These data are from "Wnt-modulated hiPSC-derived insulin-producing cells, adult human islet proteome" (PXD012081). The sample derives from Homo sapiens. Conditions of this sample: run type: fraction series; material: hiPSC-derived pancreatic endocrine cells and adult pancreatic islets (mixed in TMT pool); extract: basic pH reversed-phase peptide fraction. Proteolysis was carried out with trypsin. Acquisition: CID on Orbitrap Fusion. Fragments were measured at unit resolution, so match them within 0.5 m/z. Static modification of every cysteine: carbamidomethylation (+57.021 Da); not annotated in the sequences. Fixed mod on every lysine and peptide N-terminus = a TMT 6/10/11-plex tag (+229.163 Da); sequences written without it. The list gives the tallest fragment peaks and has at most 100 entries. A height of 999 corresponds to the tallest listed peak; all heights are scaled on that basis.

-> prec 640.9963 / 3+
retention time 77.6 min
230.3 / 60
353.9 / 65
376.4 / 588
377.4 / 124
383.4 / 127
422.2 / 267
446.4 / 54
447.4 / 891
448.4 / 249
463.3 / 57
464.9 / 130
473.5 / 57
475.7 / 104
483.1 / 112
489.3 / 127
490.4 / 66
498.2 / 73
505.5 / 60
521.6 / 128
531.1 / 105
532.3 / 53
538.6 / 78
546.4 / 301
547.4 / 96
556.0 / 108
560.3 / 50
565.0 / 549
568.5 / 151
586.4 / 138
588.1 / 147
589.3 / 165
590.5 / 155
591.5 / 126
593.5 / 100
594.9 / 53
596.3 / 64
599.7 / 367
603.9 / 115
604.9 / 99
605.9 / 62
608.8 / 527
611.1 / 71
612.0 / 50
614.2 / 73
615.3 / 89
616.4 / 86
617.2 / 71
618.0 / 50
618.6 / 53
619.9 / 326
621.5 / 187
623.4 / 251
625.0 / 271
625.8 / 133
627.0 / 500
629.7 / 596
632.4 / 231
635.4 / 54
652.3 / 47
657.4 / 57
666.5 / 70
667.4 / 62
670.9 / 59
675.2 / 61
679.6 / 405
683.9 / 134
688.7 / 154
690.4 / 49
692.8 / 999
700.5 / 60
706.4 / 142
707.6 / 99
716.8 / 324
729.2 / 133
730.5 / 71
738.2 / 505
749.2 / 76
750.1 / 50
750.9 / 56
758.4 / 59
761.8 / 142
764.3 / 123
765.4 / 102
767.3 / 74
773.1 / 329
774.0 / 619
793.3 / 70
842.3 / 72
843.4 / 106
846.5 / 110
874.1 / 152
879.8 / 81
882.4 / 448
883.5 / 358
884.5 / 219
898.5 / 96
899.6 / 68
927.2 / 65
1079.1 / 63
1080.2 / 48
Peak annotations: {"y1": 376.4, "y2": 447.4, "y3": 546.4, "y4": 706.4, "b6^2": 521.6, "b7^2": 565.0, "b10^2": 738.2, "b7-H2O^2": 556.0, "b9-H2O^2": 679.6, "y1 M+1": 377.4, "y2 M+1": 448.4, "y3 M+1": 547.4}
Best match: LYNFCNSSCVAK - 0.90
Error: +1.6 ppm
Intensity explained: 24%
Bonds covered: 6 of 11
Source protein: Zinc finger MYM-type protein 2 (ZMYM2, Q9UBW7)
Species: Homo sapiens